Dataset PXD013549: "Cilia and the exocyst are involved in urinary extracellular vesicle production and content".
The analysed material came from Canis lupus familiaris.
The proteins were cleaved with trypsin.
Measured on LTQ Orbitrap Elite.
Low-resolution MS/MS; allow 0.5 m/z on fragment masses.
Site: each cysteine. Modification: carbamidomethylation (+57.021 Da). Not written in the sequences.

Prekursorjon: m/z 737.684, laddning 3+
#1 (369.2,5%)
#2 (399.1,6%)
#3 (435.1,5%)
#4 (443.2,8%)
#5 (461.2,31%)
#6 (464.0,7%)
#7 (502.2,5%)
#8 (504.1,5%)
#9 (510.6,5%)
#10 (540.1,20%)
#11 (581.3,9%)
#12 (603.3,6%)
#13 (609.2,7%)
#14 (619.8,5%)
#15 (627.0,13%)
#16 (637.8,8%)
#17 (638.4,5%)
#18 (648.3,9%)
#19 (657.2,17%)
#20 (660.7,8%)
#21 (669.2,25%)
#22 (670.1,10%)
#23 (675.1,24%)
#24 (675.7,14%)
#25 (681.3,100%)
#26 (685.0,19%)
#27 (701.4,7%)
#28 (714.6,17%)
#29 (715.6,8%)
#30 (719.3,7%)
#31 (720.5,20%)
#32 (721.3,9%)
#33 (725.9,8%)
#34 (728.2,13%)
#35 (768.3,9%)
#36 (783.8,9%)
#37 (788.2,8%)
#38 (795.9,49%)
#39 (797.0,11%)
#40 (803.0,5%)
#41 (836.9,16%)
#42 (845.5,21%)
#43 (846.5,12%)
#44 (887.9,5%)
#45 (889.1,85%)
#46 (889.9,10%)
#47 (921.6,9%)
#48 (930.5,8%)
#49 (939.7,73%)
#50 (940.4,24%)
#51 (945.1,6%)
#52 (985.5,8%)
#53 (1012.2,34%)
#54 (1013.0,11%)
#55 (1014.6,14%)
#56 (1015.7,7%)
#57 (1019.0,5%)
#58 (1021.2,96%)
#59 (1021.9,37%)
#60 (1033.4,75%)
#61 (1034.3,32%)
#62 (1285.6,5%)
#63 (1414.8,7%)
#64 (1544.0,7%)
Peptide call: AVYTSVYDKEEEKEGNHGR [0.99]
Mods: none; Formula: C94H143N27O35; Theoretical neutral mass: 2210.0240 Da; Protein match: Polysaccharide biosynthesis domain containing 1 (PBDC1, A0A8C0SNL1)
Peaks accounted for: 369.2 (y3) | 399.1 (y7^2) | 435.1 (b4) | 464.0 (y8^2) | 540.1 (y5) | 603.3 (b6-H2O) | 627.0 (y16^3) | 657.2 (y11^2) | 660.7 (b17^3) | 669.2 (y6) | 670.1 (y6 M+1) | 681.3 (y17^3) | 714.6 (y12^2) | 795.9 (y13^2) | 845.5 (y14^2) | 889.1 (y15^2) | 930.5 (y16-H2O^2) | 939.7 (y16^2) | 1019.0 (b18^2) | 1021.2 (y17^2) | 1285.6 (b11) | 1414.8 (b12)